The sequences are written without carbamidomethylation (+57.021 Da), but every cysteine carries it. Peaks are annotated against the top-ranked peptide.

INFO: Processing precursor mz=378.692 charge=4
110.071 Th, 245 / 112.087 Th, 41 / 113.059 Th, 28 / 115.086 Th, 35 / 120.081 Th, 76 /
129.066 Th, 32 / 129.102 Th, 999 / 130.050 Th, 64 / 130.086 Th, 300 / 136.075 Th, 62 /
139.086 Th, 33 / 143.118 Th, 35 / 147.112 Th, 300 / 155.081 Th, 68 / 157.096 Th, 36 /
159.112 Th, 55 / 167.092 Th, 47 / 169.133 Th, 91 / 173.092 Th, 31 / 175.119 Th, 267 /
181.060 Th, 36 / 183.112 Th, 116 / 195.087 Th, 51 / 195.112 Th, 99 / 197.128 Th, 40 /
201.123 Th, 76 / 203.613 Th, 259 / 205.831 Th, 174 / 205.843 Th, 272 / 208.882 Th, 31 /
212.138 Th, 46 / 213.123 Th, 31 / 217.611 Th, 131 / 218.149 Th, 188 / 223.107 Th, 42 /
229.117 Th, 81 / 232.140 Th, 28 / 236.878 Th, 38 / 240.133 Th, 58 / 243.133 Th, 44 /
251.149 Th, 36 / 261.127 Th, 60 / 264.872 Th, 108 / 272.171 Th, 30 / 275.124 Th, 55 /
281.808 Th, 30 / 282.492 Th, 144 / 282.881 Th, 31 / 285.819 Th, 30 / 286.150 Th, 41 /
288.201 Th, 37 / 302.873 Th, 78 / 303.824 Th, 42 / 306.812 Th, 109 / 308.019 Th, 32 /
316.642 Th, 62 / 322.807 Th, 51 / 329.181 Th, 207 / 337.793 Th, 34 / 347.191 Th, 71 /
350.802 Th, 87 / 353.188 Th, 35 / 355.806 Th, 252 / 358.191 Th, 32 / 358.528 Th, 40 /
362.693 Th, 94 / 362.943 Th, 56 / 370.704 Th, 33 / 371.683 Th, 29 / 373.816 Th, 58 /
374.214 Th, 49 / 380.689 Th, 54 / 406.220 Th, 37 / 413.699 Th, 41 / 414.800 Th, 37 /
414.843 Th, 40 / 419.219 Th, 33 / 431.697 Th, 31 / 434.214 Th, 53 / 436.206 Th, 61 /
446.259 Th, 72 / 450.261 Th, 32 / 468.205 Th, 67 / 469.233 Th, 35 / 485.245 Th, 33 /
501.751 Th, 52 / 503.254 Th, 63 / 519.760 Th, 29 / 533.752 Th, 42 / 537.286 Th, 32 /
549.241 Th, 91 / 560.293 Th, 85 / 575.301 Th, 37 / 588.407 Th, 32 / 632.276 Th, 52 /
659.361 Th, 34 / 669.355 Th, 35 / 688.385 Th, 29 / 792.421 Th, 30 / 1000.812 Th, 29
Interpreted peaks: {"y1": 147.11, "y2": 218.15, "y3": 347.19, "y4": 446.26, "y5": 575.30, "y6": 688.39, "b2": 240.13, "b4": 434.21, "b4(2+)": 217.61, "b5": 549.24, "b5(2+)": 275.12, "b8(2+)": 469.23, "b9(2+)": 533.75, "y1-H2O": 129.10, "y1-NH3": 130.09, "y2-NH3": 201.12, "y3-H2O": 329.18, "b2-NH3": 223.11, "b6-CH4SO": 632.28, "a2": 212.14, "a4": 406.22, "prec-CH4SO(4+)": 362.69, "imm H": 110.07, "prec-CH4SO(4+) M+1": 362.94}
Leading candidate: [-17.0265]-QKGHDM[+15.9949]KIEVEAK
Conf.: confident, 99%
Modifications: cyclisation to pyroglutamate on the N-terminus and oxidation on M6; Chemical formula: C64H106N18O22S; Monoisotopic mass: 1510.7450 Da; Intensity explained: 41%; Cleavages seen: 9 of 12; Measured neutral mass: 1510.739 Da; Order not shown by the fragments: Q1-K2, G3-H4, M6-K7

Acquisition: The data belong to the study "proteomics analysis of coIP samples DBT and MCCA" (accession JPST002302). The sample originates from Mus musculus. Recorded for this sample: treatment: anti-MCCA antibody pull-down. Digested with trypsin. Which instrument and fragmentation? Q Exactive and HCD.